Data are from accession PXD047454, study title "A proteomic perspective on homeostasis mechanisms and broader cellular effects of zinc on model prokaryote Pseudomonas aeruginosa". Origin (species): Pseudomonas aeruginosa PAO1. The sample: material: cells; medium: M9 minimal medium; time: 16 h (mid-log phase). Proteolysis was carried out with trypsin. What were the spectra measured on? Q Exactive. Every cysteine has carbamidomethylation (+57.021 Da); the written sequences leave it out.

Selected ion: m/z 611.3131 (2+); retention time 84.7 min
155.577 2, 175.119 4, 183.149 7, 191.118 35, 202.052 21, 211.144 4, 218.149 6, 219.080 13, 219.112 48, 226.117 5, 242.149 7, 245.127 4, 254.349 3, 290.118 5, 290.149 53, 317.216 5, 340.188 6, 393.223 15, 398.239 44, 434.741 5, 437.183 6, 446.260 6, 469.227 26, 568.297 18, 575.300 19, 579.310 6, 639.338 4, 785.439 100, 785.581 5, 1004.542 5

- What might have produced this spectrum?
  FAAM(ox)PIEEVAK (prob. 0.99)

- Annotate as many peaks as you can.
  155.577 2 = ?, 175.119 4 = ?, 183.149 7 = internal PI-CO, 191.118 35 = a2, 202.052 21 = ?, 211.144 4 = internal PI, 218.149 6 = y2, 219.080 13 = internal AM(ox), 219.112 48 = b2, 226.117 5 = ?, 242.149 7 = ?, 245.127 4 = ?, 254.349 3 = ?, 290.118 5 = internal AAM(ox), 290.149 53 = b3, 317.216 5 = y3, 340.188 6 = internal PIE, 393.223 15 = y7++, 398.239 44 = ?, 434.741 5 = ?, 437.183 6 = b4, 446.260 6 = y4, 469.227 26 = internal PIEE, 568.297 18 = internal PIEEV, 575.300 19 = y5, 579.310 6 = prec-CH4SO++, 639.338 4 = internal PIEEVA, 785.439 100 = y7, 785.581 5 = ?, 1004.542 5 = ?

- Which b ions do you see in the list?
  b2, b3 and b4.